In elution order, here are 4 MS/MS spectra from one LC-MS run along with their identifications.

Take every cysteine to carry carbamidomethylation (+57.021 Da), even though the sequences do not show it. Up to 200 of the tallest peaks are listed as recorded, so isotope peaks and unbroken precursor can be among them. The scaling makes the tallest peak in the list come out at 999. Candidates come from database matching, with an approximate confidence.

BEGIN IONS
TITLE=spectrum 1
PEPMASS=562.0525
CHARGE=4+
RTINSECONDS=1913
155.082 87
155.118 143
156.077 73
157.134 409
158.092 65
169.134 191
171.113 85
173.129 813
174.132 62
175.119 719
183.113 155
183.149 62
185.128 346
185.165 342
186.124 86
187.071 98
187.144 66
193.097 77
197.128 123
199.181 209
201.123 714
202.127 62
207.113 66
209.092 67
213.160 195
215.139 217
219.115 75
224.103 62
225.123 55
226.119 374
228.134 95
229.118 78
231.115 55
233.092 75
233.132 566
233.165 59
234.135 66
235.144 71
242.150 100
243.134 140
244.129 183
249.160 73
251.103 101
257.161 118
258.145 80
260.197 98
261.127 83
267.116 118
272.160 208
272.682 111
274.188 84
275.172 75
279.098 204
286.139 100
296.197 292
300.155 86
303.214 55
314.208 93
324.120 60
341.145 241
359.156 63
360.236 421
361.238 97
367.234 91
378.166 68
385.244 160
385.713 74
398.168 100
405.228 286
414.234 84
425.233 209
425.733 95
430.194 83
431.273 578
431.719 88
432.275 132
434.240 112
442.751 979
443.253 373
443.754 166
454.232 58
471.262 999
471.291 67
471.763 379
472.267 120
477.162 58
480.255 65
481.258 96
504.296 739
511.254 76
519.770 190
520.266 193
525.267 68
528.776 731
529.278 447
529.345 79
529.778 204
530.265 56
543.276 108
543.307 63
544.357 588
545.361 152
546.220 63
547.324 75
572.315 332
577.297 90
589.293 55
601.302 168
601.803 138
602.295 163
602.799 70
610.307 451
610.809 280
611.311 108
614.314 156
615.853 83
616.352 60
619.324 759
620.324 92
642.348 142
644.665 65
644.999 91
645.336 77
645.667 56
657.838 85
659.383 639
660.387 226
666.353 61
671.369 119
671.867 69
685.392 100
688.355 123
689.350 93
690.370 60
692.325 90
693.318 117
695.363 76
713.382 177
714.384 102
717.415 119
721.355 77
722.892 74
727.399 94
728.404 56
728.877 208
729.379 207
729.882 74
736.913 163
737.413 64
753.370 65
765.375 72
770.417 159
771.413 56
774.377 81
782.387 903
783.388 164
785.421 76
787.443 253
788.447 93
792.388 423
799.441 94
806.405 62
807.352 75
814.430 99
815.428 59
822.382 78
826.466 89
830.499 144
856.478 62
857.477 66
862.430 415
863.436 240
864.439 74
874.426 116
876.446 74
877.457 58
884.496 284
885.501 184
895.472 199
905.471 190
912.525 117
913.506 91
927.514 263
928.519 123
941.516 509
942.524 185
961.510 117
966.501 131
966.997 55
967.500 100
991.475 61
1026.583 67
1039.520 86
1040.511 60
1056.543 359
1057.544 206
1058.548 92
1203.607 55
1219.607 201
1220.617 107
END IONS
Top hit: LSIAIDKDAVYN[Deamidated]GPQDLAGKR (prob. 0.99)
Modified residues: deamidation on N12
Molecular formula: C98H161N27O33
Intensity explained: 57%
Residues whose order the peaks leave open: L1-S2, D6-D8
Fragment annotation: y1 +R at 175.12; y2 +K at 303.21; y3 +G at 360.24; y4 +A at 431.27; y5 +L at 544.36; y5^2 at 272.68; y6 +D at 659.38; y7 +Q at 787.44; y8 +P at 884.50; y8^2 at 442.75; y9 +G at 941.52; y9^2 at 471.26; y10 +N[Deamidated] at 1056.54; y10^2 at 528.78; y11 +Y at 1219.61; y11^2 at 610.31; y13^2 +AV at 695.36; y16^2 +DKD at 874.43; y18^2 +AI at 966.50; y18^3 at 644.67; b2 +LS at 201.12; b3 +I at 314.21; b4 +A at 385.24; b8 at 856.48; b9 +A at 927.51; b10 +V at 1026.58; y1-NH3 at 158.09; y7-NH3 at 770.42; y7-NH3^2 at 385.71; y8-NH3^2 at 434.24; y10-NH3 at 1039.52; y10-H2O^2 at 519.77; y10-NH3^2 at 520.27; y11-H2O^2 at 601.30; b2-H2O at 183.11; b3-H2O at 296.20; b4-H2O at 367.23; a2 at 173.13; internal-GP at 155.08; internal-IA-CO at 157.13; internal-AV at 171.11; internal-IA at 185.13; internal-GK at 186.12; internal-DA at 187.07; internal-PQ at 226.12; internal-ID at 229.12; internal-LAG at 242.15; internal-DK at 244.13; internal-YN[Deamidated]-CO at 251.10; internal-AGK at 257.16; internal-SIA at 272.16; internal-YN[Deamidated] at 279.10; internal-DAV at 286.14; internal-AID at 300.16; internal-PQD at 341.15; internal-DKD at 359.16; internal-VYN[Deamidated] at 378.17; internal-N[Deamidated]GPQ at 398.17; internal-KDAV at 414.23; internal-DKDA at 430.19; internal-PQDL at 454.23; internal-PQDLA at 525.27; a2 M+1 at 174.13; b2 M+1 at 202.13; y3 M+1 at 361.24; y4 M+1 at 432.28; y8^2 M+1 at 443.25; y8^2 M+2 at 443.75; y9^2 M+1 at 471.76; y9^2 M+2 at 472.27; y10^2 M+1 at 529.28; y10^2 M+2 at 529.78; y5 M+1 at 545.36; y11-H2O^2 M+1 at 601.80; y11^2 M+1 at 610.81; y11^2 M+2 at 611.31; y18^3 M+1 at 645.00; y18^3 M+2 at 645.34; y18^3 M+3 at 645.67; y6 M+1 at 660.39; y7 M+1 at 788.45; b8 M+1 at 857.48; y8 M+1 at 885.50; b9 M+1 at 928.52; y9 M+1 at 942.52; y18^2 M+1 at 967.00; y18^2 M+2 at 967.50; y10 M+1 at 1057.54; y10 M+2 at 1058.55; y11 M+1 at 1220.62

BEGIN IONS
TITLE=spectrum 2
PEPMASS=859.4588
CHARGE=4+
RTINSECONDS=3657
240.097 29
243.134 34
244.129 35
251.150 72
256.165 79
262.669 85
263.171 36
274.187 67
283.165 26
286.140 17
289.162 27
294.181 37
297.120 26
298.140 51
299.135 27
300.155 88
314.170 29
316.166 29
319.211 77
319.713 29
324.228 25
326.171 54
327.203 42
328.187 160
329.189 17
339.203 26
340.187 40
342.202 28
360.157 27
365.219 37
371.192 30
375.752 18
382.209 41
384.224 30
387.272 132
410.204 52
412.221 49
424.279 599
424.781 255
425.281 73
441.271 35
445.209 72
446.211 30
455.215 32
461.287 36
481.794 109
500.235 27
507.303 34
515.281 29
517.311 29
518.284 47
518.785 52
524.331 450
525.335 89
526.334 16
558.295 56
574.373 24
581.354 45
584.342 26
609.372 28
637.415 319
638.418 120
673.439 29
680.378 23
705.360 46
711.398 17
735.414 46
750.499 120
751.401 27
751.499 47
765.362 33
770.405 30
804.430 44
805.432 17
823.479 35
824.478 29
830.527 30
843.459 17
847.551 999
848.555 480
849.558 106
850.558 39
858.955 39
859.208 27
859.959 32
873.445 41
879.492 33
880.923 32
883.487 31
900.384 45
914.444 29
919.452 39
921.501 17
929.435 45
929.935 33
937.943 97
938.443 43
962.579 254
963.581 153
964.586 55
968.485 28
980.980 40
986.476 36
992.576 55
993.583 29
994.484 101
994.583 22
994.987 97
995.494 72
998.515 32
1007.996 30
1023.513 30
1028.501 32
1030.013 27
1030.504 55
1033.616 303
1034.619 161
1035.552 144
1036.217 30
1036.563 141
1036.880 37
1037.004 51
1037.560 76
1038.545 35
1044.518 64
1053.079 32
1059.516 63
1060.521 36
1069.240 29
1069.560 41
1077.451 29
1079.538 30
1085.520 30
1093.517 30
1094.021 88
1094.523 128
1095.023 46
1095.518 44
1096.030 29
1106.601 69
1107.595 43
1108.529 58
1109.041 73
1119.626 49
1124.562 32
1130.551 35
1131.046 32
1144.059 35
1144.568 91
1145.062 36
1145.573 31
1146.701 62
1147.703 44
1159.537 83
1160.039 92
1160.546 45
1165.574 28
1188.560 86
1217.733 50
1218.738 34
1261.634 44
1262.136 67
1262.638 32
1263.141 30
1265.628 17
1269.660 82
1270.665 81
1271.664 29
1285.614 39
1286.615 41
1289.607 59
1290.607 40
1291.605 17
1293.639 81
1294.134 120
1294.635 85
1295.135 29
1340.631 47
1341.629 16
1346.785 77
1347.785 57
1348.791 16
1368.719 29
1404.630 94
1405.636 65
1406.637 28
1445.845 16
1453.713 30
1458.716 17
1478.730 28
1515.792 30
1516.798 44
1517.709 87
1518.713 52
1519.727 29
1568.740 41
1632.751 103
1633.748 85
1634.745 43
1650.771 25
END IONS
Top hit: DIVLEM[Oxidation]RGEETDLDKNLVEALADPLIHLVR with an M+2 precursor (prob. 0.99)
Modified residues: oxidation on M6
Molecular formula: C149H250N40O50S
Intensity explained: 67%
Residues whose order the peaks leave open: I2-V3, E5-R7, G8-E9, V29-R30
Fragment annotation: y2 +VR at 274.19; y3 +L at 387.27; y4 +H at 524.33; y4^2 at 262.67; y5 +I at 637.42; y5^2 at 319.21; y6 +L at 750.50; y6^2 at 375.75; y7 +P at 847.55; y7^2 at 424.28; y8 +D at 962.58; y8^2 at 481.79; y9 +A at 1033.62; y9^2 at 517.31; y10 +L at 1146.70; y11 +A at 1217.73; y11^2 at 609.37; y12 +E at 1346.79; y13 +V at 1445.85; y29^3 at 1106.60; b3 +DIV at 328.19; b4 +L at 441.27; b7 +EM[Oxidation]R at 873.45; b9 +GE at 1059.52; b10 +E at 1188.56; b11 +T at 1289.61; b12 +D at 1404.63; b13 +L at 1517.71; b14 +D at 1632.75; b15^2 +K at 880.92; b16^2 +N at 937.94; b17^2 +L at 994.48; b20^2 +VEA at 1144.06; b23^2 +LAD at 1293.64; y4-NH3 at 507.30; y7-NH3 at 830.53; b10-CH4SO at 1124.56; b12-CH4SO at 1340.63; b13-CH4SO at 1453.71; b14-CH4SO at 1568.74; b16-NH3^2 at 929.44; p^4 at 858.96; internal-LE at 243.13; internal-DK at 244.13; internal-IH at 251.15; internal-ALA at 256.17; internal-VEA at 300.16; internal-EAL at 314.17; internal-PLI at 324.23; internal-DPL at 326.17; internal-NLV at 327.20; internal-VLE at 342.20; internal-ALAD at 371.19; internal-PLIH at 461.29; internal-PLIHL at 574.37; internal-PLIHLV at 673.44; y4^2 M+1 at 263.17; y5^2 M+1 at 319.71; b3 M+1 at 329.19; y7^2 M+1 at 424.78; y7^2 M+2 at 425.28; y4 M+1 at 525.34; y4 M+2 at 526.33; y5 M+1 at 638.42; y6 M+1 at 751.50; y7 M+1 at 848.56; y7 M+2 at 849.56; y7 M+3 at 850.56; p^4 M+1 at 859.21; b16-NH3^2 M+1 at 929.94; b16^2 M+1 at 938.44; y8 M+1 at 963.58; y8 M+2 at 964.59; b17^2 M+1 at 994.99; b17^2 M+2 at 995.49; y9 M+1 at 1034.62; b9 M+1 at 1060.52; b20^2 M+1 at 1144.57; b20^2 M+2 at 1145.06; b20^2 M+3 at 1145.57; y10 M+1 at 1147.70; y11 M+1 at 1218.74; b11 M+1 at 1290.61; b11 M+2 at 1291.61; b23^2 M+1 at 1294.13; b23^2 M+2 at 1294.64; b23^2 M+3 at 1295.14; b12-CH4SO M+1 at 1341.63; y12 M+1 at 1347.79; y12 M+2 at 1348.79; b12 M+1 at 1405.64; b12 M+2 at 1406.64; b13 M+1 at 1518.71; b13 M+2 at 1519.73; b14 M+1 at 1633.75; b14 M+2 at 1634.75

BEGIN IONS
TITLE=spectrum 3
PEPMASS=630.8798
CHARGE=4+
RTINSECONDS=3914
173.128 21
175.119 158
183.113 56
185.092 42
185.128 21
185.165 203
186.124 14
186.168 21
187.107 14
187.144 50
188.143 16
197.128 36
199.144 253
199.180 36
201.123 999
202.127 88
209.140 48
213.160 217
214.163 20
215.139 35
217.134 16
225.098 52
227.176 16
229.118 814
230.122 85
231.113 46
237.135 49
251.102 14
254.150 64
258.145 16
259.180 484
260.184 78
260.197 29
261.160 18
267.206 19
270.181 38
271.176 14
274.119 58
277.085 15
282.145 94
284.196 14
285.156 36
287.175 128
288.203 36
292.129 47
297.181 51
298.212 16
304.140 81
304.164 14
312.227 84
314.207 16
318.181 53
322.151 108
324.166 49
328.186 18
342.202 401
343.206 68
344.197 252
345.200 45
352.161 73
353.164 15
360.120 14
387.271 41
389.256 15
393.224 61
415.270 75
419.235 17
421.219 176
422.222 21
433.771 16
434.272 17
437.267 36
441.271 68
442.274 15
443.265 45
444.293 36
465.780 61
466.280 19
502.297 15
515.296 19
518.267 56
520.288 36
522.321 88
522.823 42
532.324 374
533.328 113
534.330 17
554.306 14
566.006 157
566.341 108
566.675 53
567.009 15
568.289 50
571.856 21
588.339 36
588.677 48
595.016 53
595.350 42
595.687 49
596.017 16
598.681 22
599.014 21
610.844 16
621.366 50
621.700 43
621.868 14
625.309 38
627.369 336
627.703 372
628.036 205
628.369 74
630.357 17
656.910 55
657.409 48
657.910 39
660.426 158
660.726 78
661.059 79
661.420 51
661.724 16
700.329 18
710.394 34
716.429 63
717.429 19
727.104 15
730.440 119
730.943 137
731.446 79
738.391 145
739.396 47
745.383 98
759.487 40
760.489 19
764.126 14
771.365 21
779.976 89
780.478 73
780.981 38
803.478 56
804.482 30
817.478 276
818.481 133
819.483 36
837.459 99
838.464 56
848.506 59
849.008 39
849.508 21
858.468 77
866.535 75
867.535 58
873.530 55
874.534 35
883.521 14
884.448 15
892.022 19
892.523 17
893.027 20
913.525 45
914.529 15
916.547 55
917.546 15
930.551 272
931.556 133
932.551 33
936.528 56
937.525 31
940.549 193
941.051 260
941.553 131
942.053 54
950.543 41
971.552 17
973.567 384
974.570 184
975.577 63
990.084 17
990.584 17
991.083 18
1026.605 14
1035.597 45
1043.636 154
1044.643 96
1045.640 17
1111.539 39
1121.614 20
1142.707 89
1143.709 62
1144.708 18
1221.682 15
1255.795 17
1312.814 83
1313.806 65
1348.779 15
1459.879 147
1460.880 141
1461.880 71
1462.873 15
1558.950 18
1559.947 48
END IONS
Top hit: DLLVVVPSHVFGLVLGNVKPFLR with an M+2 precursor (prob. 0.99)
Modified residues: none
Molecular formula: C121H196N30O28
Intensity explained: 66%
Residues whose order the peaks leave open: D1-L2, V18-K19, P20-F21
Fragment annotation: y1 +R at 175.12; y2 +L at 288.20; y4 +PF at 532.32; y6 +VK at 759.49; y7 +N at 873.53; y7^2 at 437.27; y8 +G at 930.55; y8^2 at 465.78; y9 +L at 1043.64; y9^2 at 522.32; y10 +V at 1142.71; y10^2 at 571.86; y11 +L at 1255.80; y12 +G at 1312.81; y12^2 at 656.91; y13 +F at 1459.88; y13^2 at 730.44; y14 +V at 1558.95; y14^2 at 779.98; y15^2 +H at 848.51; y15^3 at 566.01; y16^2 +S at 892.02; y16^3 at 595.02; y17^2 +P at 940.55; y17^3 at 627.37; y18^2 +V at 990.08; y21^3 +LVV at 764.13; b2 +DL at 229.12; b3 +L at 342.20; b4 +V at 441.27; y2-NH3 at 271.18; y4-NH3 at 515.30; y8-NH3 at 913.53; y9-NH3 at 1026.61; a2 at 201.12; a3 at 314.21; internal-PS at 185.09; internal-LV-CO at 185.17; internal-VP at 197.13; internal-VV at 199.14; internal-LL-CO at 199.18; internal-HV-CO at 209.14; internal-LV at 213.16; internal-SH at 225.10; internal-LL at 227.18; internal-HV at 237.14; internal-FL at 261.16; internal-GLV at 270.18; internal-LGN at 285.16; internal-VVV at 298.21; internal-PSH-H2O at 304.14; internal-VFG at 304.16; internal-LVV at 312.23; internal-FGL at 318.18; internal-PSH at 322.15; internal-SHV at 324.17; internal-VPSH at 421.22; internal-PSHVF at 568.29; internal-PSHVFG at 625.31; internal-LV-CO M+1 at 186.17; a2 M+1 at 202.13; internal-LV M+1 at 214.16; b2 M+1 at 230.12; b3 M+1 at 343.21; internal-VPSH M+1 at 422.22; b4 M+1 at 442.27; y8^2 M+1 at 466.28; y9^2 M+1 at 522.82; y4 M+1 at 533.33; y4 M+2 at 534.33; y15^3 M+1 at 566.34; y15^3 M+2 at 566.68; y15^3 M+3 at 567.01; y16^3 M+1 at 595.35; y16^3 M+2 at 595.69; y16^3 M+3 at 596.02; y17^3 M+1 at 627.70; y17^3 M+2 at 628.04; y17^3 M+3 at 628.37; y12^2 M+1 at 657.41; y12^2 M+2 at 657.91; y13^2 M+1 at 730.94; y13^2 M+2 at 731.45; y6 M+1 at 760.49; y14^2 M+1 at 780.48; y14^2 M+2 at 780.98; y15^2 M+1 at 849.01; y15^2 M+2 at 849.51; y7 M+1 at 874.53; y16^2 M+1 at 892.52; y16^2 M+2 at 893.03; y8-NH3 M+1 at 914.53; y8 M+1 at 931.56; y8 M+2 at 932.55; y17^2 M+1 at 941.05; y17^2 M+2 at 941.55; y17^2 M+3 at 942.05; y18^2 M+1 at 990.58; y18^2 M+2 at 991.08; y9 M+1 at 1044.64; y9 M+2 at 1045.64; y10 M+1 at 1143.71; y10 M+2 at 1144.71; y12 M+1 at 1313.81; y13 M+1 at 1460.88; y13 M+2 at 1461.88; y13 M+3 at 1462.87; y14 M+1 at 1559.95

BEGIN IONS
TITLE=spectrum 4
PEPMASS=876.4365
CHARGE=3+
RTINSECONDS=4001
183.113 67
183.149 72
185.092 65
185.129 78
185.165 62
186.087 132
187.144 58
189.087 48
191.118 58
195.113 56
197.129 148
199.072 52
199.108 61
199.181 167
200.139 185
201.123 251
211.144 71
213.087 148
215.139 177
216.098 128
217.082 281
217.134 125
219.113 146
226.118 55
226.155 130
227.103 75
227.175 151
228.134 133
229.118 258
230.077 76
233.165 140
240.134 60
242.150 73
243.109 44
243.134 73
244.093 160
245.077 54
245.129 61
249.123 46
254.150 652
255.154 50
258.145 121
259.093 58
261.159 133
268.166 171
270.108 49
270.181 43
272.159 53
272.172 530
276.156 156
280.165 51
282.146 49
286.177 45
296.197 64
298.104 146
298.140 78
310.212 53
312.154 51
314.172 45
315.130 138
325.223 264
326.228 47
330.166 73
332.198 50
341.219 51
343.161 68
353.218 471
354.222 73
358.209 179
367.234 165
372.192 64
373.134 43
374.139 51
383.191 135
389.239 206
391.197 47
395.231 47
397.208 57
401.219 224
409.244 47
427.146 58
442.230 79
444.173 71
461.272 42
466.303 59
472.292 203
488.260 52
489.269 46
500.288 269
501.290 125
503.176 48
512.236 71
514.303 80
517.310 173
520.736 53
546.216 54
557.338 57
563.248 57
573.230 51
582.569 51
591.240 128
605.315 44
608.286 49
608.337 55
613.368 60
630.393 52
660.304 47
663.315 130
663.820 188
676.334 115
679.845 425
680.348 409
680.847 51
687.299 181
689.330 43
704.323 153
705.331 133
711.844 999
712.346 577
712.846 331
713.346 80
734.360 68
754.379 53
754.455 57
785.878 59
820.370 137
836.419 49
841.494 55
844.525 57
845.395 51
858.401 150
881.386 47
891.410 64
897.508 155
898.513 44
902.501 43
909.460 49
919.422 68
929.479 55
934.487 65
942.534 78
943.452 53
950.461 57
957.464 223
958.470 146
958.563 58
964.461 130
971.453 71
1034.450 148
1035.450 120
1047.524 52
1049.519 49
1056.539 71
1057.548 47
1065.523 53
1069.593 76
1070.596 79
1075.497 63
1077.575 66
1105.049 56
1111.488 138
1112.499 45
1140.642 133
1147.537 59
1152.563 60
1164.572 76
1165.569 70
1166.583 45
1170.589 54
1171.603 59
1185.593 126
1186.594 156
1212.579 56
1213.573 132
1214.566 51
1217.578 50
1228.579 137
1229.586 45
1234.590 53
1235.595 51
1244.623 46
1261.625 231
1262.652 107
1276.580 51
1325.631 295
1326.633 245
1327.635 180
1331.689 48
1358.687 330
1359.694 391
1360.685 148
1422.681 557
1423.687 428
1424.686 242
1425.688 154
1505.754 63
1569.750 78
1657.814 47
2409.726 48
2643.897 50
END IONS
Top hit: ANEEFLPGVVFPPSLFM[Oxidation]ETDLEK with an M+2 precursor (prob. 0.99)
Modified residues: oxidation on M17
Molecular formula: C121H181N25O38S
Intensity explained: 52%
Residues whose order the peaks leave open: A1-N2, P7-G8, S14-F16, T19-D20, E22-K23
Fragment annotation: y2 +EK at 276.16; y3 +L at 389.24; y5 +TD at 605.32; y6 +E at 734.36; y7 +M[Oxidation] at 881.39; y10 +SLF at 1228.58; y11 +P at 1325.63; y11^2 at 663.32; y12 +P at 1422.68; y12^2 at 711.84; y13 +F at 1569.75; b2 +AN at 186.09; b3 +E at 315.13; b4 +E at 444.17; b5 +F at 591.24; b6 +L at 704.32; b8 +PG at 858.40; b9 +V at 957.46; b10 +V at 1056.54; y2-H2O at 258.15; y8-CH4SO at 964.46; y10-CH4SO at 1164.57; y11-CH4SO at 1261.63; y12-CH4SO at 1358.69; y12-CH4SO^2 at 679.85; y13-CH4SO at 1505.75; b3-NH3 at 298.10; b4-NH3 at 427.15; b5-H2O at 573.23; b6-NH3 at 687.30; b11-H2O at 1185.59; a5 at 563.25; a6 at 676.33; internal-PGV at 254.15; internal-LPG at 268.17; internal-PPS at 282.15; internal-TDL-H2O at 312.15; internal-TDL at 330.17; internal-PGVV at 353.22; internal-FLP at 358.21; internal-LPGV at 367.23; internal-NEE at 373.13; internal-PPSL at 395.23; internal-PGVVF at 500.29; internal-PPSLFM[Oxidation] at 689.33; internal-PGV M+1 at 255.15; internal-PGVV M+1 at 354.22; internal-PGVVF M+1 at 501.29; y11^2 M+1 at 663.82; y12-CH4SO^2 M+1 at 680.35; y12-CH4SO^2 M+2 at 680.85; b6 M+1 at 705.33; y12^2 M+1 at 712.35; y12^2 M+2 at 712.85; y12^2 M+3 at 713.35; b9 M+1 at 958.47; b10 M+1 at 1057.55; y10-CH4SO M+1 at 1165.57; b11-H2O M+1 at 1186.59; y10 M+1 at 1229.59; y11 M+1 at 1326.63; y11 M+2 at 1327.64; y12-CH4SO M+1 at 1359.69; y12 M+1 at 1423.69; y12 M+2 at 1424.69; y12 M+3 at 1425.69

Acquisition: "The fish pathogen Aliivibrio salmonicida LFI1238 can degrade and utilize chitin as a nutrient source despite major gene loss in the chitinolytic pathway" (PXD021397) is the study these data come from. The sample material stems from Aliivibrio salmonicida LFI1238. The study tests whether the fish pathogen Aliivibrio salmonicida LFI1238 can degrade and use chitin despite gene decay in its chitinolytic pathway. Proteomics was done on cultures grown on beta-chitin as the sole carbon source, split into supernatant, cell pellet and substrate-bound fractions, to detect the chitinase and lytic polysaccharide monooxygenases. The sample: strain: LFI1238; medium: minimal medium with 1% beta-chitin as sole carbon source; time: mid-exponential phase. The protease used was trypsin. The spectra come from Q Exactive, and fragmentation was by HCD.